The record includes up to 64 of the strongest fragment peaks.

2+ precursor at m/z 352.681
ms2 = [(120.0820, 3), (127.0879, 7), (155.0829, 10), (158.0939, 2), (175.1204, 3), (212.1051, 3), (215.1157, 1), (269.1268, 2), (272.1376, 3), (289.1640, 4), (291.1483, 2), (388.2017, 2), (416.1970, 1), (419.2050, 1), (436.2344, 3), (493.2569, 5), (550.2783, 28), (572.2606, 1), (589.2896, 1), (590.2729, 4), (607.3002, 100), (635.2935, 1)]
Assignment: PGGGFGGR
Reliability: near certain, 99%
Elemental formula: C30H45N11O9
Theoretical neutral mass: 703.3402 Da
Bonds covered: 6 of 7
Protein: G-protein coupled receptor 161 (GPR161, Q8N6U8)
Species: Homo sapiens
Order not shown by the fragments: none
Annotation: 120.0820: imm F, 127.0879: a2, 155.0829: b2, 158.0939: y1-NH3, 175.1204: y1, 212.1051: b3, 215.1157: y2-NH3, 269.1268: b4, 272.1376: y3-NH3, 289.1640: y3, 388.2017: a5, 416.1970: b5, 419.2050: y4-NH3, 436.2344: y4, 493.2569: y5, 550.2783: y6, 590.2729: y7-NH3, 607.3002: y7

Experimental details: The origin of the sample is Homo sapiens. Dissociation method: HCD.